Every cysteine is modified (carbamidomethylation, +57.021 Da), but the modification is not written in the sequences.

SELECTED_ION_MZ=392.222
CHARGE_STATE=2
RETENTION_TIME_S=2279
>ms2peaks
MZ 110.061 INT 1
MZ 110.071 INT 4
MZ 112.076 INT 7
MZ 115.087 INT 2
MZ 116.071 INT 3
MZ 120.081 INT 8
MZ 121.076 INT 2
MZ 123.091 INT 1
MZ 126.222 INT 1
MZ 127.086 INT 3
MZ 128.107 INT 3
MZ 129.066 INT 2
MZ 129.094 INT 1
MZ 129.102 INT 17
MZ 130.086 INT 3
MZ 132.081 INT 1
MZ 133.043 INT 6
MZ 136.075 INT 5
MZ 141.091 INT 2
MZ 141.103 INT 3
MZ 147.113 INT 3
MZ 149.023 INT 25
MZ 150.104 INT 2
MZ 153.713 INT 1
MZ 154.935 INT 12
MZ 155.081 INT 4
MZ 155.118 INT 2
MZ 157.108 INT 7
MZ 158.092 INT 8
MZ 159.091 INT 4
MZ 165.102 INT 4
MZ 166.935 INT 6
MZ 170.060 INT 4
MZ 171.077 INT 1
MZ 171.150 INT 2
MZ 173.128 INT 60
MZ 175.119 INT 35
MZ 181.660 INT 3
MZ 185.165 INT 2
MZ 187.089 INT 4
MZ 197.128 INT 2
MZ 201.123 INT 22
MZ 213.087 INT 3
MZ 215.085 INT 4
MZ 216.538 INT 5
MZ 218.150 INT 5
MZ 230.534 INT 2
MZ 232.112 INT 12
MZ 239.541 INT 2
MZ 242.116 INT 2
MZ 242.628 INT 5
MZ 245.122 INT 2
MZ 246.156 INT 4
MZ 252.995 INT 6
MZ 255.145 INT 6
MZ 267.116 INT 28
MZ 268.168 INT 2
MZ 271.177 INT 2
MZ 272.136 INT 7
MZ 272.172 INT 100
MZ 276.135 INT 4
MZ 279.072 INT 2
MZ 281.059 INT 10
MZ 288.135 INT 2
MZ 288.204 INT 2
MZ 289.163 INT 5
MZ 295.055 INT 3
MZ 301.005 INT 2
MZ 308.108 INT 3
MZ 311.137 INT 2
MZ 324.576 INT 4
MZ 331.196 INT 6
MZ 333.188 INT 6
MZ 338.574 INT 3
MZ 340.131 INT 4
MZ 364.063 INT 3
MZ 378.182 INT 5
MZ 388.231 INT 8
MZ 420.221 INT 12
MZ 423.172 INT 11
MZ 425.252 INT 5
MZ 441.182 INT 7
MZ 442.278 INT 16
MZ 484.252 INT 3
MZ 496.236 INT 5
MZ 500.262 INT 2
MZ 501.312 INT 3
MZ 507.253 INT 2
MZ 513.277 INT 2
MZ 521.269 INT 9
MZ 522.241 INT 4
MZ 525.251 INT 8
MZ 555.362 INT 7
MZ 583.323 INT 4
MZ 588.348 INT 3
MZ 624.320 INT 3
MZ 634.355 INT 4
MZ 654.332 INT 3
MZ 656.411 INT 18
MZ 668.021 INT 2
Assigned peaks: 175.119: y(1) | 272.172: y(2) | 484.252: y(4) | 242.628: y(4)^2 | 583.323: y(5) | 201.123: b(2) | 157.108: y(1)-H2O | 158.092: y(1)-NH3 | 255.145: y(2)-NH3 | 333.188: y(6)-NH3^2 | 173.128: a(2)
Best match: TVVPDPR
Est. probability: 75%
Neutral mass: 782.429 Da

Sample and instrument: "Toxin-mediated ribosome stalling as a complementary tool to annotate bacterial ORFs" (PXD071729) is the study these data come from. The biological source of the sample is Mycobacterium tuberculosis H37Rv. Proteins were proteolysed with trypsin. Analysis was carried out on Orbitrap Eclipse.